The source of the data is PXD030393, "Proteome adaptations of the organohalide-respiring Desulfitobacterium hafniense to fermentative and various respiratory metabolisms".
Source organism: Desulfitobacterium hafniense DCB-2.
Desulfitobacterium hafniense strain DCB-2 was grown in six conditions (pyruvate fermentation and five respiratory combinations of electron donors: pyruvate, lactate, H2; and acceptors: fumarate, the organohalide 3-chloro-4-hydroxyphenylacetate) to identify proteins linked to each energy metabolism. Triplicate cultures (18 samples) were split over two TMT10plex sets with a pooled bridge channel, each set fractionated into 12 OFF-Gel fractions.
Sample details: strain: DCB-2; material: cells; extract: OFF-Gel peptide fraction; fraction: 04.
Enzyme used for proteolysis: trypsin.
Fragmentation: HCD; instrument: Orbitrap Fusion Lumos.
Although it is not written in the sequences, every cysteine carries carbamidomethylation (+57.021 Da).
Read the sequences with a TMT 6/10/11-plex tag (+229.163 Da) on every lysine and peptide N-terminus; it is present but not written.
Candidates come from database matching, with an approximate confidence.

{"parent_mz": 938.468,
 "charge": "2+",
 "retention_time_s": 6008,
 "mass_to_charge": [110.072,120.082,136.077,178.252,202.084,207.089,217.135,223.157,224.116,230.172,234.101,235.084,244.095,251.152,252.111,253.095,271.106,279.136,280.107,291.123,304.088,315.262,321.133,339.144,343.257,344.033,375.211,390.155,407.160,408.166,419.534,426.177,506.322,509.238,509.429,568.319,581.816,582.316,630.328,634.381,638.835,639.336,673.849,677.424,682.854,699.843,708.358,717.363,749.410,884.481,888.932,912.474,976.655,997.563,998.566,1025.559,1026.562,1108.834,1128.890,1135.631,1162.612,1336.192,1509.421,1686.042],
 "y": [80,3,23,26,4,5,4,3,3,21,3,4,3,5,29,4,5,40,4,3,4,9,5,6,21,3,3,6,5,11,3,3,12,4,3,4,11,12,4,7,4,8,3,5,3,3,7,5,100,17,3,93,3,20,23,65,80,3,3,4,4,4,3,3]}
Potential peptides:
#1 LYQDYIHNSSFPY - 0.99
Modified residues: only the fixed ones | Share of listed intensity explained: 82% | Backbone bonds with an ion: 9 of 12 | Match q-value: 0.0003 | Protein match: ATPase (Dhaf_4450, B8FVQ3) | Observed mass: 1874.921 Da | Specificity: one end was not made by the enzyme
Peak annotations:
immonium H	110.07
immonium F	120.08
immonium Y	136.08
internal-NS	202.08
internal-IH-CO	223.16
internal-HN-CO	224.12
tag ion	230.17
internal-QD	244.10
internal-IH	251.15
internal-HN	252.11
y2	279.14
a1	315.26
internal-HNS-H2O	321.13
internal-HNS	339.14
b1	343.26
internal-YQD	407.16
internal-HNSS	426.18
b2	506.32
b7++	581.82
b7++ M+1	582.32
b8-NH3++	630.33
b3	634.38
b8++	638.84
b4	749.41
a5	884.48
b5	912.47
a6	997.56
a6 M+1	998.57
b6	1025.56
b6 M+1	1026.56
b7	1162.61